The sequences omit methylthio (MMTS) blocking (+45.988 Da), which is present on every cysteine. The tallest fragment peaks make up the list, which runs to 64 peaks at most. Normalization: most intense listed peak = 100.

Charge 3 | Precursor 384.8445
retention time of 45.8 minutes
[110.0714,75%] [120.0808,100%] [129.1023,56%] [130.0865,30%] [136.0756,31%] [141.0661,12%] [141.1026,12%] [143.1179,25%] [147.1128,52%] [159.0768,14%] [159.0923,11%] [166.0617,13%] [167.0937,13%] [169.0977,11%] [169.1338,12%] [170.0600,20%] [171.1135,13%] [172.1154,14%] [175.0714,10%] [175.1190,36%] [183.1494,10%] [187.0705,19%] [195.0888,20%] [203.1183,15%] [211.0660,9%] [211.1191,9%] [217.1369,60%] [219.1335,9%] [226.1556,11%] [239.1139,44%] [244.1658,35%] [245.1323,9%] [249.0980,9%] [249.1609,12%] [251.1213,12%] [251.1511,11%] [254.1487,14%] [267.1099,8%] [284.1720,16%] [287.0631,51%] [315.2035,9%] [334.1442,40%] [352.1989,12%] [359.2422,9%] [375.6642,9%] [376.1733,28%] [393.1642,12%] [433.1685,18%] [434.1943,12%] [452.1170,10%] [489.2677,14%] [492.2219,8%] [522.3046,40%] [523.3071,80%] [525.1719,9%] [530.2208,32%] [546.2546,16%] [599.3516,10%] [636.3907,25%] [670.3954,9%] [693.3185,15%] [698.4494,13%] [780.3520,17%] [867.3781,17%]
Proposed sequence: VADSSFLCHK [firm, 99%]
PTMs: only the fixed ones
Formula: C49H77N13O15S2
Protein match: Ankyrin repeat and BTB/POZ domain-containing protein 1 (Abtb1, Q5XIU1)
Residues: 278-287
Neutral mass: 1151.512 Da
Annotated peaks: [(147.1128, "y1"), (284.1720, "y2"), (433.1685, "y3"), (546.2546, "y4"), (693.3185, "y5"), (780.3520, "y6"), (867.3781, "y7"), (434.1943, "y7²⁺"), (171.1135, "b2"), (129.1023, "y1-H2O"), (130.0865, "y1-NH3"), (143.1179, "a2"), (110.0714, "imm. H"), (120.0808, "imm. F")]

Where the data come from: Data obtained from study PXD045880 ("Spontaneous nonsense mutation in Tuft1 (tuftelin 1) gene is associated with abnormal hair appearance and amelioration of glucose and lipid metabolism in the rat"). The sample was obtained from Rattus norvegicus. Digested with trypsin. Measured on Orbitrap Exploris 480 (HCD).